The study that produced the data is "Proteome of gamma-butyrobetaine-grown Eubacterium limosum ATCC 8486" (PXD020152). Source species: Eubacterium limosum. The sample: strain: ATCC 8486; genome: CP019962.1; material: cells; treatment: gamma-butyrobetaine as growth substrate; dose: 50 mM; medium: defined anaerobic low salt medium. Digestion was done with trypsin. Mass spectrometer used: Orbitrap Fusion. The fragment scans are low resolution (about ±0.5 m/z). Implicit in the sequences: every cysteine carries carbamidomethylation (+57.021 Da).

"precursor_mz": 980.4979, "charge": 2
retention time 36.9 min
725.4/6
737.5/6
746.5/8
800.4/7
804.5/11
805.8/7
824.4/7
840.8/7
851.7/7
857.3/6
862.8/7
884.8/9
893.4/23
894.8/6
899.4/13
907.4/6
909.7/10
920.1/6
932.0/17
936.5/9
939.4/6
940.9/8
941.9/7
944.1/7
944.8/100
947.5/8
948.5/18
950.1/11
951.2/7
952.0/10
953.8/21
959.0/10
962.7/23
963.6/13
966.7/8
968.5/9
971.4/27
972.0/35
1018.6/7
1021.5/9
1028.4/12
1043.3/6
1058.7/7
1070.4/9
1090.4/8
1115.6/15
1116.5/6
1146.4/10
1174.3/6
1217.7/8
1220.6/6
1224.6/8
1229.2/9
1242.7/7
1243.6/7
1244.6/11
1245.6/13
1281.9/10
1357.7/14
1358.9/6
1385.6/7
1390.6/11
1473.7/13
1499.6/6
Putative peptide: EKETDLESEVEALIAQR 0.99
Chemical formula: C82H138N22O33
Theoretical neutral mass: 1958.9797 Da
Precursor error: +0.8 ppm
Share of listed intensity explained: 21%
Cleavages seen: 8 of 16
Protein match: Cysteine--tRNA ligase (cysS, A0AAC9QVI0)
Location: 411-427
Ions assigned:
725.4/6 [unassigned]
737.5/6 [unassigned]
746.5/8 [unassigned]
800.4/7 [y7]
804.5/11 [unassigned]
805.8/7 [unassigned]
824.4/7 [unassigned]
840.8/7 [unassigned]
851.7/7 [unassigned]
857.3/6 [unassigned]
862.8/7 [unassigned]
884.8/9 [unassigned]
893.4/23 [b16^2]
894.8/6 [unassigned]
899.4/13 [y8]
907.4/6 [unassigned]
909.7/10 [unassigned]
920.1/6 [unassigned]
932.0/17 [unassigned]
936.5/9 [unassigned]
939.4/6 [unassigned]
940.9/8 [unassigned]
941.9/7 [unassigned]
944.1/7 [unassigned]
944.8/100 [unassigned]
947.5/8 [unassigned]
948.5/18 [unassigned]
950.1/11 [unassigned]
951.2/7 [unassigned]
952.0/10 [unassigned]
953.8/21 [unassigned]
959.0/10 [unassigned]
962.7/23 [unassigned]
963.6/13 [unassigned]
966.7/8 [unassigned]
968.5/9 [unassigned]
971.4/27 [p-H2O^2]
972.0/35 [unassigned]
1018.6/7 [unassigned]
1021.5/9 [unassigned]
1028.4/12 [y9]
1043.3/6 [b9-H2O]
1058.7/7 [unassigned]
1070.4/9 [unassigned]
1090.4/8 [unassigned]
1115.6/15 [y10]
1116.5/6 [y10 iso1]
1146.4/10 [unassigned]
1174.3/6 [unassigned]
1217.7/8 [unassigned]
1220.6/6 [unassigned]
1224.6/8 [unassigned]
1229.2/9 [unassigned]
1242.7/7 [unassigned]
1243.6/7 [unassigned]
1244.6/11 [y11]
1245.6/13 [unassigned]
1281.9/10 [unassigned]
1357.7/14 [y12]
1358.9/6 [y12 iso1]
1385.6/7 [unassigned]
1390.6/11 [unassigned]
1473.7/13 [b13]
1499.6/6 [unassigned]